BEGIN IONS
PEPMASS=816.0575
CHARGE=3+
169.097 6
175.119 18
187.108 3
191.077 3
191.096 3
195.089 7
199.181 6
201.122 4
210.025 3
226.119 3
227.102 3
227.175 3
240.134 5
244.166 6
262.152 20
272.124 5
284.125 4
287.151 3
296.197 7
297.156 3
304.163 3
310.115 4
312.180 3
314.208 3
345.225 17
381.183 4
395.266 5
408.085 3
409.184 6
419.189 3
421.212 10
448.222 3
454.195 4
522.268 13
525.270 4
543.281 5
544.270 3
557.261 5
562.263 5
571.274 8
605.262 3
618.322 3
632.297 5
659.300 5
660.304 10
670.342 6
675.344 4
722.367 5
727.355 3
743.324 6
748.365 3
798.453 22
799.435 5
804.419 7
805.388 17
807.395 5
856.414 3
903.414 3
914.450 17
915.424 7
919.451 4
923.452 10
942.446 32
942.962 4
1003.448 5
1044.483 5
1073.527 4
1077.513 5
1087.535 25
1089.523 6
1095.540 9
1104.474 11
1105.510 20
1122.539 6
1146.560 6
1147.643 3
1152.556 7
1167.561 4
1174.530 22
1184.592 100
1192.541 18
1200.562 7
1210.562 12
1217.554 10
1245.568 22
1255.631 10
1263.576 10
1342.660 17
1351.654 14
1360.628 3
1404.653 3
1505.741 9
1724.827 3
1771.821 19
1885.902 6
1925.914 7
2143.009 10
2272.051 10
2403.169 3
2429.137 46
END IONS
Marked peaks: 175.119 = y1; 722.367 = y6; 1351.654 = y12; 1771.821 = y16; 942.962 = y17++; 2143.009 = y19; 562.263 = b4; 675.344 = b5; 1095.540 = b9; 1152.556 = b10; 1724.827 = b15; 2272.051 = b20; 1089.523 = y9-NH3; 1146.560 = y10-NH3; 287.151 = b2-NH3; 1077.513 = b9-H2O
Rank 1: FREELPHGEGMGPMRPYGVMR (0.90)
Modifications: none | Share of listed intensity explained: 14% | Cleavages seen: 7 of 20 | Protein match: Pentachlorophenol 4-monooxygenase (pcpB4, A0ABY3YST9)

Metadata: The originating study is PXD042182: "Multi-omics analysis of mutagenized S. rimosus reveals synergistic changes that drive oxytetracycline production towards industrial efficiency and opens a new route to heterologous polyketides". In terms of species, the sample is from Streptomyces rimosus subsp. rimosus. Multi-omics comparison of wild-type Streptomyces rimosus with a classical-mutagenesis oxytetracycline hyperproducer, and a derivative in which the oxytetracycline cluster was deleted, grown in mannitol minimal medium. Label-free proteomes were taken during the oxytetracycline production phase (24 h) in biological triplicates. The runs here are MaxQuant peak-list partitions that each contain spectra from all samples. The sample: material: cells. Enzyme used for proteolysis: trypsin. For these measurements the instrument was Q Exactive HF. Fragment peaks have been charge-reduced to 1+ wherever their charge could be determined.